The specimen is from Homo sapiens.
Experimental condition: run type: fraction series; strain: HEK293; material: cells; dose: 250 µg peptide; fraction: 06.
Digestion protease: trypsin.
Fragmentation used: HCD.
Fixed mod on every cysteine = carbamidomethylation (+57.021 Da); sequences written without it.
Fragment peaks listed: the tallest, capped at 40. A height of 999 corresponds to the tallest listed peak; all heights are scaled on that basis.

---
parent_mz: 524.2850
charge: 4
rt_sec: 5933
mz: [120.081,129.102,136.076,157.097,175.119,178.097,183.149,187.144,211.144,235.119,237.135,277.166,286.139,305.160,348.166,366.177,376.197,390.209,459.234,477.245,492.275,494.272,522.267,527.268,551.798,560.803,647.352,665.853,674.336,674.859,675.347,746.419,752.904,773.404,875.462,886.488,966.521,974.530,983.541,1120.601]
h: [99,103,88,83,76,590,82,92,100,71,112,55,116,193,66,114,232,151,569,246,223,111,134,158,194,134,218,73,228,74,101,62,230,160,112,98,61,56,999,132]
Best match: (+42.01)-YVATLGVEVHPLVFHTNR
ID confidence: 0.90
Formula: C97H148N26O26; Calculated mass: 2093.1058 Da; Mass error: +2.4 ppm; Intensity explained: 59%; Organism: Homo sapiens; Order taken from the database: Y1-L5, G6-V7, E8-V9, T16-N17
Peak annotations:
- imm(F), 120.08
- internal GV-CO, 129.10
- imm(Y), 136.08
- internal GV, 157.10
- y1, 175.12
- internal PL-CO, 183.15
- internal PL, 211.14
- internal HP, 235.12
- internal VH, 237.14
- internal GVE, 286.14
- internal EVH-H2O, 348.17
- internal EVH, 366.18
- y3, 390.21
- y8(2+), 492.28
- y4, 527.27
- y9-H2O(2+), 551.80
- y9(2+), 560.80
- y11-H2O(2+), 665.85
- y5, 674.34
- y11(2+), 674.86
- y13(2+), 752.90
- y6, 773.40
- y7, 886.49
- y8-NH3, 966.52
- y8, 983.54
- y9, 1120.60